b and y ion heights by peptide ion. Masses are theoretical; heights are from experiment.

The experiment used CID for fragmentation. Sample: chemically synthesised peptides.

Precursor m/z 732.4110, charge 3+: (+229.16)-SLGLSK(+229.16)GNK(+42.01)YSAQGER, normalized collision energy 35
304.162 [1] = y2
317.202 [14] = b1
361.183 [5] = y3
430.286 [11] = b2
487.308 [11] = b3
489.242 [5] = y4
522.845 [22] = b6^2
551.355 [12] = b7^2
560.279 [16] = y5
600.392 [14] = b4
608.377 [25] = b8^2
647.311 [18] = y6
687.424 [8] = b5
693.429 [47] = b9^2
754.905 [13] = y11^2
774.961 [48] = b10^2
798.421 [24] = y12^2
810.374 [25] = y7
818.477 [38] = b11^2
853.996 [27] = b12^2
854.963 [13] = y13^2
883.473 [53] = y14^2
918.025 [45] = b13^2
940.015 [29] = y15^2
946.536 [12] = b14^2
980.480 [11] = y8
1011.057 [100] = b15^2
1044.682 [2] = b6
1094.522 [7] = y9
1151.544 [19] = y10
1215.746 [2] = b8

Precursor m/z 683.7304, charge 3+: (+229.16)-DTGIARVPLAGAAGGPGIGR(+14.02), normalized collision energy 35
246.156 [1] = y2
257.161 [1] = y5^2
345.197 [18] = b1
413.730 [1] = y10^2
416.262 [1] = y4
422.248 [35] = b6^2
446.245 [4] = b2
449.249 [5] = y11^2
471.782 [8] = b7^2
503.266 [8] = b3
505.791 [1] = y12^2
513.314 [10] = y5
520.309 [4] = b8^2
554.317 [5] = y13^2
570.336 [8] = y6
576.851 [9] = b9^2
603.851 [3] = y14^2
612.369 [15] = b10^2
616.350 [21] = b4
627.357 [23] = y7
640.880 [18] = b11^2
676.398 [15] = b12^2
687.387 [4] = b5
698.394 [21] = y8
711.917 [20] = b13^2
717.420 [4] = y16^2
740.428 [18] = b14^2
768.938 [1] = b15^2
769.432 [40] = y9
773.962 [4] = y17^2
802.473 [21] = y18^2
817.465 [3] = b16^2
826.453 [45] = y10
843.489 [6] = b6
845.976 [63] = b17^2
852.997 [100] = y19^2
897.490 [25] = y11
902.518 [27] = b18^2
931.028 [42] = b19^2
942.557 [2] = b7
1010.574 [5] = y12
1107.627 [32] = y13
1206.695 [9] = y14
1223.731 [1] = b10

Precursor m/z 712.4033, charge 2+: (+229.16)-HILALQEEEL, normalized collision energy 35
367.229 [2] = b1
389.263 [2] = b5^2
390.187 [1] = y3
453.292 [7] = b6^2
480.313 [6] = b2
517.813 [17] = b7^2
519.230 [4] = y4
582.335 [47] = b8^2
593.397 [15] = b3
646.856 [100] = b9^2
647.288 [70] = y5
664.434 [19] = b4
760.372 [4] = y6
777.518 [23] = b5
831.409 [3] = y7
905.577 [17] = b6
944.494 [2] = y8
1034.620 [9] = b7
1163.662 [7] = b8

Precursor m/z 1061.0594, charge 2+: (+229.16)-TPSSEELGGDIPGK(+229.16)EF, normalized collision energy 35
331.218 [9] = b1
515.303 [3] = b3
574.811 [1] = y9^2
602.335 [2] = b4
652.387 [3] = y3
709.408 [8] = y4
731.377 [11] = b5
760.396 [2] = y12^2
806.461 [100] = y5
847.428 [3] = y14^2
860.420 [20] = b6
895.954 [12] = y15^2
913.999 [24] = b14^2
919.545 [75] = y6
973.504 [20] = b7
978.520 [39] = b15^2
1030.525 [28] = b8
1034.572 [15] = y7
1087.547 [4] = b9
1091.593 [7] = y8
1148.615 [22] = y9
1202.574 [86] = b10
1261.699 [12] = y10
1315.658 [39] = b11
1390.742 [8] = y11
1469.732 [2] = b13
1519.784 [2] = y12
1606.816 [2] = y13
1693.848 [1] = y14
1790.901 [16] = y15

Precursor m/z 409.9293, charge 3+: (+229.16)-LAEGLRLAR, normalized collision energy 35
175.119 [10] = y1
246.156 [6] = y2
314.716 [2] = y5^2
343.254 [100] = b1
359.240 [16] = y3
414.291 [11] = b2
435.274 [7] = b6^2
443.267 [8] = y8^2
491.816 [8] = b7^2
515.341 [6] = y4
527.335 [32] = b8^2
543.334 [51] = b3
600.355 [15] = b4
685.447 [1] = y6
713.440 [3] = b5
869.541 [1] = b6

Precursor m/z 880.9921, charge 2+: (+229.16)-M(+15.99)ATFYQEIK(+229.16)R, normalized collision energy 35
377.206 [29] = b1
448.243 [7] = b2
532.377 [15] = y2
533.316 [2] = y6^2
549.290 [18] = b3
606.851 [25] = y7^2
645.461 [100] = y3
657.374 [11] = y8^2
692.893 [22] = y9^2
696.359 [11] = b4
774.503 [29] = y4
793.936 [35] = b9^2
859.422 [87] = b5
902.562 [24] = y5
987.481 [22] = b6
1065.625 [24] = y6
1116.523 [56] = b7
1212.694 [42] = y7
1229.607 [13] = b8
1313.741 [40] = y8
1384.779 [51] = y9
1586.865 [56] = b9

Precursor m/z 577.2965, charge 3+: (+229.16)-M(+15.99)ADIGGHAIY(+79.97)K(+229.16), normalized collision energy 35
366.698 [2] = y3^2
376.276 [10] = y1
377.206 [3] = b1
402.217 [5] = y4^2
464.231 [22] = b7^2
470.746 [6] = y5^2
499.750 [26] = b8^2
527.768 [3] = y7^2
556.292 [100] = b9^2
563.270 [24] = b3
584.310 [12] = y8^2
619.305 [14] = y2
676.354 [1] = b4
677.342 [3] = y10^2
732.389 [19] = y3
733.375 [10] = b5
790.397 [5] = b6
803.427 [15] = y4
927.456 [2] = b7
997.507 [1] = y6
998.493 [2] = b8

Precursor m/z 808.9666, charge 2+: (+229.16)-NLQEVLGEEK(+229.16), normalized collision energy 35
344.213 [32] = b1
376.276 [40] = y1
457.297 [29] = b2
505.318 [49] = y2
585.356 [39] = b3
634.361 [15] = y3
691.382 [92] = y4
714.398 [100] = b4
804.466 [12] = y5
813.467 [33] = b5
903.535 [52] = y6
926.551 [61] = b6
983.572 [16] = b7
1032.578 [36] = y7
1112.615 [33] = b8
1160.636 [27] = y8
1241.657 [27] = b9
1273.720 [23] = y9

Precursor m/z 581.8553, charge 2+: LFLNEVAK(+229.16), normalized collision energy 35
261.160 [3] = b2
374.244 [1] = b3
376.276 [17] = y1
447.313 [100] = y2
451.779 [6] = y6^2
488.287 [1] = b4
525.313 [1] = y7^2
546.381 [9] = y3
617.329 [4] = b5
675.424 [2] = y4
716.398 [7] = b6
787.435 [4] = b7
789.467 [3] = y5
902.551 [2] = y6

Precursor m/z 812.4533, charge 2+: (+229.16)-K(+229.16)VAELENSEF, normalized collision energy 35
500.334 [10] = b5^2
564.855 [29] = b6^2
587.428 [11] = b1
621.877 [27] = b7^2
665.393 [39] = b8^2
686.497 [5] = b2
729.914 [100] = b9^2
738.330 [53] = y6
757.534 [6] = b3
886.576 [11] = b4
999.660 [8] = b5
1037.479 [4] = y9
1128.703 [10] = b6
1242.746 [4] = b7
1329.778 [2] = b8

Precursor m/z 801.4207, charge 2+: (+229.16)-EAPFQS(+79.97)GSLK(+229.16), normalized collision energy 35
359.213 [46] = b1
376.276 [100] = y1
400.709 [7] = y5^2
430.250 [46] = b2
464.739 [3] = y6^2
489.360 [19] = y2
527.303 [7] = b3
538.273 [2] = y7^2
576.392 [18] = y3
586.799 [14] = y8^2
622.318 [6] = y9^2
633.413 [57] = y4
674.371 [33] = b4
928.470 [8] = y6
969.428 [6] = b6
1026.449 [5] = b7
1075.539 [16] = y7
1113.482 [13] = b8
1172.591 [30] = y8
1226.566 [20] = b9
1243.629 [18] = y9